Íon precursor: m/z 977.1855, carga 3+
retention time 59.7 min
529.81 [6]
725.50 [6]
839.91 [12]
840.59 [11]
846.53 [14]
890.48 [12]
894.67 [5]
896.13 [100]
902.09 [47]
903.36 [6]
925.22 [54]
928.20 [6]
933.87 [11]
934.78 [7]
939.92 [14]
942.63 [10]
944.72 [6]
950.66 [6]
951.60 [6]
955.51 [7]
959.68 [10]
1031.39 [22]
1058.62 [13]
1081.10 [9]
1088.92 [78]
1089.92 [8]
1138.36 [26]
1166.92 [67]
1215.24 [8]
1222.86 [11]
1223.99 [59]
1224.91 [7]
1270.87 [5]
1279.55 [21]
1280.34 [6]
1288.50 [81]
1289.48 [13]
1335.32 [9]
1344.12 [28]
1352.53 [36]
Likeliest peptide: LLQENGVDVIGISEVTGFPEIMDGRLK, probability 90%
PTMs: none | Chemical formula: C129H213N33O42S | Calculated mass: 2928.5267 Da | Error: +2.7 ppm | Share of listed intensity explained: 73% | Bonds covered: 11 of 26 | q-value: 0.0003 | Protein match: Bifunctional purine biosynthesis protein PurH (purH, P12048) | Organism: Bacillus subtilis | Precursor neutral mass: 2928.535 Da
Interpreted peaks:
529.81 y9++
839.91 y15++
896.13 y16++
902.09 y25+++
925.22 y17++
1031.39 y19++
1058.62 y9
1088.92 y20++
1138.36 b11
1166.92 y22++
1223.99 y23++
1279.55 y24-NH3++ or y24-H2O++
1288.50 y24++
1335.32 b25++
1352.53 y25++

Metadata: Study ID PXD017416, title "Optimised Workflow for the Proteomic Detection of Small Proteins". The biological material was derived from Bacillus subtilis subsp. subtilis str. 168. Sample conditions: strain: 168 trp+; material: cells (intracellular proteins); extract: Lys-C digest; method: LTQ Orbitrap Elite, CID. The data were collected using CID fragmentation. Expect fragment mass errors of up to 0.5 m/z.